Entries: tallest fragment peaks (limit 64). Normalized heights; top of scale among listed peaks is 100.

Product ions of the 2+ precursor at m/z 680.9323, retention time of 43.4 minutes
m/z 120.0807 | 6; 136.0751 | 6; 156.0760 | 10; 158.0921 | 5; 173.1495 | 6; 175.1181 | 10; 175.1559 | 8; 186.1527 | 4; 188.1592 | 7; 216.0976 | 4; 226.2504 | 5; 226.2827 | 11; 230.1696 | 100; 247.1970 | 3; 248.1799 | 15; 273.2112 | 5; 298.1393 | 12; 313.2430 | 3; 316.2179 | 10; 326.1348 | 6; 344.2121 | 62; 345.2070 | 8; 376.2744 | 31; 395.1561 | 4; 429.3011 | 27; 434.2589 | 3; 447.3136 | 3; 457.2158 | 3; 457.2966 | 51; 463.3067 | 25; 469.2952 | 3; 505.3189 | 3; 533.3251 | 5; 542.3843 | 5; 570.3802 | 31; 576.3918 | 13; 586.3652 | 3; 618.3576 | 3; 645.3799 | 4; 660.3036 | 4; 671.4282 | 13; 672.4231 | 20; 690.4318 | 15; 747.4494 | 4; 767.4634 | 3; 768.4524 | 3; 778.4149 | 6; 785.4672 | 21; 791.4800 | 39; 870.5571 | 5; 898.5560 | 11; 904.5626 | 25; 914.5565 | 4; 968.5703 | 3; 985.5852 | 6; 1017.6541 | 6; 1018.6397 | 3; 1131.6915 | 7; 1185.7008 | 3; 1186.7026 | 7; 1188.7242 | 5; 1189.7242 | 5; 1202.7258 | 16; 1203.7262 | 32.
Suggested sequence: [TMT6plex]-NIITNLSK[TMT6plex] [0.99]
Theoretical neutral mass: 1359.8491 Da
Mass error: +0.7 ppm
Bond coverage: 7 of 7
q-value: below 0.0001
Protein match: DNA topoisomerase 1 (TOP1, P11387)
Precursor neutral mass: 1359.850 Da
Residues whose order the peaks leave open: none
Annotation: {"216.0976": "int. TN", "230.1696": "cleaved tag", "316.2179": "a1", "344.2121": "b1", "376.2744": "y1", "429.3011": "a2", "457.2966": "b2", "463.3067": "y2", "542.3843": "a3", "570.3802": "b3", "576.3918": "y3", "671.4282": "b4", "672.4231": "prec-NH3++", "690.4318": "y4", "767.4634": "b5-H2O", "785.4672": "b5", "791.4800": "y5", "870.5571": "a6", "898.5560": "b6", "904.5626": "y6", "985.5852": "b7", "1017.6541": "y7"}

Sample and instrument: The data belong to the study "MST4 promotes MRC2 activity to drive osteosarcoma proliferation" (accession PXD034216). The sample analysed here came from Homo sapiens. Recorded for this sample: strain: SaOS-2; material: osteosarcoma cells; tmt mix: MST4 overexpression and empty vector control, three replicates each. The protease used was trypsin. Note that the data were acquired on Orbitrap Fusion with HCD fragmentation.